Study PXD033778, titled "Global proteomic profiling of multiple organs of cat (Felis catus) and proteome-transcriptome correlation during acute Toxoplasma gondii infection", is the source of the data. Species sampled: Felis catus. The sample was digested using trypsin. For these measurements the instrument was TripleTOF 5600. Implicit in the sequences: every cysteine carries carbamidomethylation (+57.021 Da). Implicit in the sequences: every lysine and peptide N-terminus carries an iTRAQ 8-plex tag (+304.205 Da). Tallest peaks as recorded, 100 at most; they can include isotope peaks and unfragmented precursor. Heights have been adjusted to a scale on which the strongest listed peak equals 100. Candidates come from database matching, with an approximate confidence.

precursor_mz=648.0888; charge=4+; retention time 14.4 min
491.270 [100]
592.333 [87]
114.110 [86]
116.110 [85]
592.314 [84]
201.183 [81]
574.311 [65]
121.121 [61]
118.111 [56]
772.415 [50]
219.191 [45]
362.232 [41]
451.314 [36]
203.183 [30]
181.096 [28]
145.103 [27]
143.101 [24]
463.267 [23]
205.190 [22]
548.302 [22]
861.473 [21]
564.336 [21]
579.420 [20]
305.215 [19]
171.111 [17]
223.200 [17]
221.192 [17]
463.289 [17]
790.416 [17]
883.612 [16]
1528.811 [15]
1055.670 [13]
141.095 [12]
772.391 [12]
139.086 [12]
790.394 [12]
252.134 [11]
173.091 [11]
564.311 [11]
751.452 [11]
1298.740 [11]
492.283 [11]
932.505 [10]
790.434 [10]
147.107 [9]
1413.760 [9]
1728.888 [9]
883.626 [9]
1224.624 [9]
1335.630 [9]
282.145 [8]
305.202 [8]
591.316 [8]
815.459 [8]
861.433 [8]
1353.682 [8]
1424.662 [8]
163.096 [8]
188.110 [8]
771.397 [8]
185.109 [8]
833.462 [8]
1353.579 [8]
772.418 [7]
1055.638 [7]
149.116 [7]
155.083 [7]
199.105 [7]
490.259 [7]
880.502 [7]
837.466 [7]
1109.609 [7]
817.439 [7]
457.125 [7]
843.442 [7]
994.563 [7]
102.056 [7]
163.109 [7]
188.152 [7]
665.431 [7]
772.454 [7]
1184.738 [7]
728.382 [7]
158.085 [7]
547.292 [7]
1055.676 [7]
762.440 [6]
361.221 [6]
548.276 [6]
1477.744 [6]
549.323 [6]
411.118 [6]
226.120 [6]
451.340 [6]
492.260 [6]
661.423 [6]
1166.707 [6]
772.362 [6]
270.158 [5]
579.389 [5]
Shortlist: {"GETPTAAEDDNEGDKK": 0.99}
Theoretical neutral mass: 2588.3334 Da; Matched intensity: 47%; Cleavages seen: 12 of 15; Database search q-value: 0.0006; Observed mass: 2588.326 Da; Order not shown by the fragments: P4-T5, N11-E12, G13-D14
Assigned peaks: 451.31 y(1), 883.61 y(2), 1055.67 y(4), 1298.74 y(6), 1413.76 y(7), 1528.81 y(8), 1728.89 y(10), 362.23 b(1), 491.27 b(2), 592.33 b(3), 790.42 b(5), 861.47 b(6), 932.51 b(7), 1166.71 y(5)-H2O, 574.31 b(3)-H2O, 772.42 b(5)-H2O, 843.44 b(6)-H2O, 463.29 a(2), 564.34 a(3), 833.46 a(6), 102.06 immonium E, 114.11 reporter ion, 116.11 reporter ion, 118.11 reporter ion, 121.12 reporter ion